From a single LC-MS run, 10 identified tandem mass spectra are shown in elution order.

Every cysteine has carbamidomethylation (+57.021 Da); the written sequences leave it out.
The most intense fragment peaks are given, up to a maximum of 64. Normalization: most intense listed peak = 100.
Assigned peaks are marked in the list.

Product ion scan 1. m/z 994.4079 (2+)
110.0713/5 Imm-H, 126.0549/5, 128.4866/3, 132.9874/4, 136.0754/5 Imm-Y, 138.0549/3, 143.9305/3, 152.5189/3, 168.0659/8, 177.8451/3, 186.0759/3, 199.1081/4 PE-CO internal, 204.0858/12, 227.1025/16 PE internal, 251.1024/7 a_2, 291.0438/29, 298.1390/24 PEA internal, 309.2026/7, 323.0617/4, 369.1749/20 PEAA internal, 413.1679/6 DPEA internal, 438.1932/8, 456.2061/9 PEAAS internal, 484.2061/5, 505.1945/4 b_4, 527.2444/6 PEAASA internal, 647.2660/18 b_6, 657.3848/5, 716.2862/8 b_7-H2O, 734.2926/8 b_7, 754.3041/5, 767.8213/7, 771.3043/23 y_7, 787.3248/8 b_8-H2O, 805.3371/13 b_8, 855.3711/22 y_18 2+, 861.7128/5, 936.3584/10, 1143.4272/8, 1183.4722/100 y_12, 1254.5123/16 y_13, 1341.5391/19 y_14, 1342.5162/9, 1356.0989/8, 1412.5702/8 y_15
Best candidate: YDPEAASAPGSGNPCHEASA 0.90
Formula: C81H118N24O33S; Bond coverage: 7 of 19; Protein: Dermcidin (DCD, P81605); Order taken from the database: Y1-D2, P3-E4, P9-N13, P14-A20

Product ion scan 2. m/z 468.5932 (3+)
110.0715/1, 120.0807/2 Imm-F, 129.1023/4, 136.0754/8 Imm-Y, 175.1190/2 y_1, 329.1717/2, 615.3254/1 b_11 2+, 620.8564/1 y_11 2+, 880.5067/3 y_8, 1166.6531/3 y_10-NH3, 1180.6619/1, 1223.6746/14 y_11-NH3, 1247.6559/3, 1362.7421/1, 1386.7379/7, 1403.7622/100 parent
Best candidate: YGFRGPGPQLRR 0.90
Formula: C63H98N22O15; Bond coverage: 3 of 11; Protein: Chromogranin-A (CHGA, P10645); Order taken from the database: G2-R4, G5-R11

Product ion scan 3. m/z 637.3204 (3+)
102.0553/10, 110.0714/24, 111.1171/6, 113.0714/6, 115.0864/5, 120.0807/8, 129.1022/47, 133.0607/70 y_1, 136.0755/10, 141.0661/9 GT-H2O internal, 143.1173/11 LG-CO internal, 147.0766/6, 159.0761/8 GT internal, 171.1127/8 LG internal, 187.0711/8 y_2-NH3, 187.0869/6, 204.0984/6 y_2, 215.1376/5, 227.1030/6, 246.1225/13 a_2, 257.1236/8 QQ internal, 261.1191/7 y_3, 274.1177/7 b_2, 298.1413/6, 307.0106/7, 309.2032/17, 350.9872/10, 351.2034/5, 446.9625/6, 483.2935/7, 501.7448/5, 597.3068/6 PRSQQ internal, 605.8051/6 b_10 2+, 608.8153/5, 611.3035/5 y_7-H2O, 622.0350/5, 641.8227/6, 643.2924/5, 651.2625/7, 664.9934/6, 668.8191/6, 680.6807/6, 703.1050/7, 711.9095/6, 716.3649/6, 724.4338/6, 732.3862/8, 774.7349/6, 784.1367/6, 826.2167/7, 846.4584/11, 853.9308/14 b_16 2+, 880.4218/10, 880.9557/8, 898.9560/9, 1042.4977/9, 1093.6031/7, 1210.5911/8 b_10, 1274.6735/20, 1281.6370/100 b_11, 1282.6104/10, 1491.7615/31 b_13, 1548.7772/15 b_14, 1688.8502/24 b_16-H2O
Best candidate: SWKPRSQQPDAPLGTGAN 0.90
Formula: C82H128N26O27; Bond coverage: 8 of 17; Protein: Gastrin (GAST, P01350); Order taken from the database: S1-W2, K3-D10, P12-L13

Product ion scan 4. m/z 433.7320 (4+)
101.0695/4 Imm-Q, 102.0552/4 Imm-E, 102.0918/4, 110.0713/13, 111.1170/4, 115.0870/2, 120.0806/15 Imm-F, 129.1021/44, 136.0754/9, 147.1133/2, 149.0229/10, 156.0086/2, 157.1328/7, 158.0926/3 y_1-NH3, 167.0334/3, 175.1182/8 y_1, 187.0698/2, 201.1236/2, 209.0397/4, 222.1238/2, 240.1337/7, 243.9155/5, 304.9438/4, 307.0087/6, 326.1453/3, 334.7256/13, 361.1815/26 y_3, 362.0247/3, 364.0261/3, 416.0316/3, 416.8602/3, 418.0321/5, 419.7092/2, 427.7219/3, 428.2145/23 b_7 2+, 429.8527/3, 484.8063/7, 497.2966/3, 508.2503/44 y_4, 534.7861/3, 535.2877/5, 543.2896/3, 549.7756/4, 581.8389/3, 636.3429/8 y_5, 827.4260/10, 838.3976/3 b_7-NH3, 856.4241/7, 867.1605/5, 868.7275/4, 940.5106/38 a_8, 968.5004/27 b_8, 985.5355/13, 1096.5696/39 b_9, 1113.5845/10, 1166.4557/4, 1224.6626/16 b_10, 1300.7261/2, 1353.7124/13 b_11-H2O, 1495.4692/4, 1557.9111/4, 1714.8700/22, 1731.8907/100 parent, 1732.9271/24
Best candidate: [-17.0265]-QRLRCASIQKFGER 0.90
Formula: C73H122N26O21S; Bond coverage: 6 of 13; Protein: Albumin (ALB, P02769); Order taken from the database: Q1-S7, G12-E13

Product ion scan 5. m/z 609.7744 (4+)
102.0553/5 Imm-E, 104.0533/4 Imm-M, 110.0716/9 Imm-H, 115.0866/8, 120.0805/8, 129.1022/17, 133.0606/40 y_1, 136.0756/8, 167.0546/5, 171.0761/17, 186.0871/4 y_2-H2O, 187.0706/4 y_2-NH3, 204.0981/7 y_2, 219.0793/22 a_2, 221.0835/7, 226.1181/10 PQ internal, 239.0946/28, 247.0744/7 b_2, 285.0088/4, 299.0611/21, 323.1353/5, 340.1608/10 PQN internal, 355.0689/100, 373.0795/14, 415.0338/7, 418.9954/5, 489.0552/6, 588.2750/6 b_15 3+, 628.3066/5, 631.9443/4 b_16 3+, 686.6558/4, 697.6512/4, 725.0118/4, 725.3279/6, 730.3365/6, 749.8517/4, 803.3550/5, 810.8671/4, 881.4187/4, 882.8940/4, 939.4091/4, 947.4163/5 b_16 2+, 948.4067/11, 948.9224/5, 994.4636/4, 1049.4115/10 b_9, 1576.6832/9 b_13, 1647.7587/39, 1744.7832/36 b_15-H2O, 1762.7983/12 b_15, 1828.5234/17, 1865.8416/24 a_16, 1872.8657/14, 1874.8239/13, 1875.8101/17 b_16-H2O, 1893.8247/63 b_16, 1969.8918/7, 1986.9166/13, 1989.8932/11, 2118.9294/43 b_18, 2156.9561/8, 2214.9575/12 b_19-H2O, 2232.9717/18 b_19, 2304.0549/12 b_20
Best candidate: DMSSDLERDHRPHVSMPQNAN 0.90
Formula: C97H154N34O36S2; Bond coverage: 8 of 20; Protein: Calcitonin (CALCA, P01258); Order taken from the database: D1-M2, S3-D9, H10-H13, V14-S15, P17-Q18

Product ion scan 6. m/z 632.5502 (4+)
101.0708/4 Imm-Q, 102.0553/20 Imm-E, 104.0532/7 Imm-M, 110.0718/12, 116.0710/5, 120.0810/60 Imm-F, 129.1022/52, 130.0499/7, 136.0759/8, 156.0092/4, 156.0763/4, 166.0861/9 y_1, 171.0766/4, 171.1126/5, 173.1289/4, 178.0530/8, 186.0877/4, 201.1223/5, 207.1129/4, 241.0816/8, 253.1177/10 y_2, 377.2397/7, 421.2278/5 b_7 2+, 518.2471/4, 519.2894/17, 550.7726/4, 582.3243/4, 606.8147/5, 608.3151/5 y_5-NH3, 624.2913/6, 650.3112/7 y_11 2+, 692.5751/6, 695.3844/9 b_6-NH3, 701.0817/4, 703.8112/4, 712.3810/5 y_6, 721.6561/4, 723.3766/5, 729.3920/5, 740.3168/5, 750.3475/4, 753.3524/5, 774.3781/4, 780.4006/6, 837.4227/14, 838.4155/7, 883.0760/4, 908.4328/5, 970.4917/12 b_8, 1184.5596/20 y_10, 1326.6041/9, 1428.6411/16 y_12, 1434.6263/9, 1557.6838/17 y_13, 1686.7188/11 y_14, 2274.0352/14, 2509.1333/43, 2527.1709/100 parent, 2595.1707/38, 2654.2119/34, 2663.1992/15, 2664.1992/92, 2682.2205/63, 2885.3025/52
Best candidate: KRLEGQEEEEDNRDSSMKLSF 0.90
Formula: C103H167N31O41S; Bond coverage: 8 of 20; Protein: Chromogranin-A (CHGA, P10645); Order taken from the database: K1-E7, N12-S15, S16-L19

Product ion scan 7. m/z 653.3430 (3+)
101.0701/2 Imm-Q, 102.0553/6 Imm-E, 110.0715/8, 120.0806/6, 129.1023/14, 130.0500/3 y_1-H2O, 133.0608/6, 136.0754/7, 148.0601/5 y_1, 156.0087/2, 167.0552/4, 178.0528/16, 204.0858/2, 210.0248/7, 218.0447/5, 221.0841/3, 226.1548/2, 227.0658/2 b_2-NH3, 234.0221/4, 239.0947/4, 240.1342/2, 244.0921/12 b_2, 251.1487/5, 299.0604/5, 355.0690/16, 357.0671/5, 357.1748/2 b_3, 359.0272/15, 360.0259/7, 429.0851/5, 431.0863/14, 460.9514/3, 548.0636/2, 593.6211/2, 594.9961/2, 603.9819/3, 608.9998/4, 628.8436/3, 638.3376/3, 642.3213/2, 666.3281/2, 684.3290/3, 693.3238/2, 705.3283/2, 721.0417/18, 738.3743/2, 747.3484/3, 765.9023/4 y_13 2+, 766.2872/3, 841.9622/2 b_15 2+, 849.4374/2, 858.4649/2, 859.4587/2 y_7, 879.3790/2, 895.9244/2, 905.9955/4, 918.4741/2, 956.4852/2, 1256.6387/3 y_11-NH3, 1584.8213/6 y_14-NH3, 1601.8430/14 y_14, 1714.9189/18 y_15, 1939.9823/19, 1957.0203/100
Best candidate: DQLAKELTAEKRLEGQE 0.90
Formula: C82H140N24O31; Bond coverage: 6 of 16; Protein: Chromogranin-A (CHGA, P10645); Order taken from the database: D1-Q2, K5-E10, K11-G15

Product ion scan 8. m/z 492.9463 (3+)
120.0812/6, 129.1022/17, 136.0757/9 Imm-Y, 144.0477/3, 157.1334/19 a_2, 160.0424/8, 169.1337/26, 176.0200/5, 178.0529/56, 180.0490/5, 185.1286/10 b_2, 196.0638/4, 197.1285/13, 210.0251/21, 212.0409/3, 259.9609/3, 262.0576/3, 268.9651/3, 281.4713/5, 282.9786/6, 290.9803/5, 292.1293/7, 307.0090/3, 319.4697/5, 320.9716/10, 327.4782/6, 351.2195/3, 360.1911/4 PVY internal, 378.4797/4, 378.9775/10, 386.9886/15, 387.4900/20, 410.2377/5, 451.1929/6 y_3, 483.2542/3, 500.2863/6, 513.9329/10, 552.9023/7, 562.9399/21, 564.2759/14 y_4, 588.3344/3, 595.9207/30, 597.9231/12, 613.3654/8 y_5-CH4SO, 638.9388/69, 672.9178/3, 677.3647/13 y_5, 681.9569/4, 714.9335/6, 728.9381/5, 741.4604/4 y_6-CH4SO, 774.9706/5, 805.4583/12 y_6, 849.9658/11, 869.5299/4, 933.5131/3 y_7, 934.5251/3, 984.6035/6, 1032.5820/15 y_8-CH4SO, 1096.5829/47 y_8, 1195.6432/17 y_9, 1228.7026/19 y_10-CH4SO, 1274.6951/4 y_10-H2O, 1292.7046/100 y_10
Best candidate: LAPVYQKLLERM[+15.9949] 0.99
Formula: C67H113N17O18S; Bond coverage: 8 of 11; Protein: Transforming growth factor-beta-induced protein ig-h3 (TGFBI, Q15582); Order taken from the database: L1-A2, E10-M12

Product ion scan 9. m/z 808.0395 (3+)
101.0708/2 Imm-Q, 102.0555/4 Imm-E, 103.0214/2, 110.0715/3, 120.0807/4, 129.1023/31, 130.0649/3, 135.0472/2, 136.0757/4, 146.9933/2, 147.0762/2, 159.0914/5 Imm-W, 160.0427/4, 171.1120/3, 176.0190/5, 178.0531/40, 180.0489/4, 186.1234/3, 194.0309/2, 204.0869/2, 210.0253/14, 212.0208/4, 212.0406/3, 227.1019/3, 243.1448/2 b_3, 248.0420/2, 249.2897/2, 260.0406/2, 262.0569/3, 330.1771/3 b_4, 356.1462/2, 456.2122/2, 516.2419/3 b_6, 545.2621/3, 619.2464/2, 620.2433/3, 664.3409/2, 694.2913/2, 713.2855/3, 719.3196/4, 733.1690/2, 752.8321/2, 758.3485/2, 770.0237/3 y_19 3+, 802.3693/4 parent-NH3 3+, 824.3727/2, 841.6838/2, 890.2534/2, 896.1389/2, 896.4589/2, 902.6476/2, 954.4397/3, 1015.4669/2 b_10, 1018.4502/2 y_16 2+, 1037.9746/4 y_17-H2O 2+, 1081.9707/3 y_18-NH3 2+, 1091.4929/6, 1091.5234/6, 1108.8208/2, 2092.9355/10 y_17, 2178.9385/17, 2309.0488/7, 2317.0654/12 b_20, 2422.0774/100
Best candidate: GGKSGELEQEEERLSKEWEDS 0.90
Formula: C100H156N28O42; Bond coverage: 7 of 20; Protein: Chromogranin-A (CHGA, P10645); Order taken from the database: L7-E10, E11-D20

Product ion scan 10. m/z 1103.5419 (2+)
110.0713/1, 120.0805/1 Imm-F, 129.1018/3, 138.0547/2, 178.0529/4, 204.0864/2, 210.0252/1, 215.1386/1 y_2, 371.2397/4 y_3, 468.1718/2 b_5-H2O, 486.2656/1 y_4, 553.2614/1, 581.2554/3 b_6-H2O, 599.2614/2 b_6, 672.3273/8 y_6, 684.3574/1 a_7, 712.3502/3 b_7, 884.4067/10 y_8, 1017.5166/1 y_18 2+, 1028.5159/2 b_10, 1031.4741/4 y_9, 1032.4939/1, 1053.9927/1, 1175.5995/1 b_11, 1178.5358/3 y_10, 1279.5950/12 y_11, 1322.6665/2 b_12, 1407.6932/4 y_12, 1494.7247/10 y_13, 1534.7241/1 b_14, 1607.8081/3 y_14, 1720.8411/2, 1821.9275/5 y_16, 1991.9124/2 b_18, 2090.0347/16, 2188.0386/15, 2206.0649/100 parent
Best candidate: DGPDTLLSKTFFPDGEDRPV 0.99
Formula: C98H148N24O34; Bond coverage: 13 of 19; Protein: Peptide YY (PYY, P10082); Order taken from the database: D1-G2, P3-D4, T5-L6, P13-D14, G15-E16, P19-V20

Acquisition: Species of origin: Homo sapiens. Human ileal organoids engineered with Venus in the proglucagon locus were used to obtain GLP-1-producing L-cells by fluorescence-activated cell sorting. Venus-positive and Venus-negative sorted cell populations were compared by peptidomics to characterise the hormone content of L-cells. No protease was added before measurement. The instrument was Q Exactive.